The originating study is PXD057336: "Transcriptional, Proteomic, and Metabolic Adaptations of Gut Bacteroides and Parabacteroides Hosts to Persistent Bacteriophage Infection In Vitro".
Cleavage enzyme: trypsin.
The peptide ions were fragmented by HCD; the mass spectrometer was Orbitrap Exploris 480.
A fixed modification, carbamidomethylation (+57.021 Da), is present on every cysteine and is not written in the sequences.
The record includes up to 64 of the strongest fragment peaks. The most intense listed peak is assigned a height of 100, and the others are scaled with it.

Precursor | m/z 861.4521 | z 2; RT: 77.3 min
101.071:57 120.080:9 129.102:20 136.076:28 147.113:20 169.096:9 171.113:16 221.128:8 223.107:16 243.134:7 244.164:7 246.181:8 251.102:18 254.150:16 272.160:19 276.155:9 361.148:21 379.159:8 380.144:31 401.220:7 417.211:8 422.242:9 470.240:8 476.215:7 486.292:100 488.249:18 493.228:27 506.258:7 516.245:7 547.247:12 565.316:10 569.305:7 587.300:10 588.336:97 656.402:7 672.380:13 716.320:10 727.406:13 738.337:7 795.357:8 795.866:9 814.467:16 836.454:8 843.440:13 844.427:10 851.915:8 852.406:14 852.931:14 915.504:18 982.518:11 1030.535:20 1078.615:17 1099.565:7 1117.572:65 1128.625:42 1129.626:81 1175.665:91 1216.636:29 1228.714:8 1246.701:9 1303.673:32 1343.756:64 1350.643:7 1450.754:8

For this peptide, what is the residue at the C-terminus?
Lysine, symbol K.

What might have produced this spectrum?
  VATFSVSDTGTGIPLEK	99%

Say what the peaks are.
120.080 = F immonium, 129.102 = y1-H2O+, 147.113 = y1+, 171.113 = b2+, 244.164 = a3+, 254.150 = b3-H2O+, 272.160 = b3+, 276.155 = y2+, 401.220 = b4-H2O+, 486.292 = y4+, 488.249 = b5-H2O+, 506.258 = b5+, 656.402 = y6+, 814.467 = y8+, 852.931 = p-NH3++, 915.504 = y9+, 1030.535 = y10+, 1099.565 = y11-H2O+, 1117.572 = y11+, 1216.636 = y12+, 1303.673 = y13+, 1450.754 = y14+
Another precursor seems to contribute: YSQPAPPYTTVASIVK, 2+, precursor 861.46. Ions: 246.181 = y2+, 251.102 = b2+, 379.159 = b3+, 476.215 = b4+, 547.247 = b5+, 1078.615 = y10+, 1175.665 = y11+, 1246.701 = y12+, 1343.756 = y13+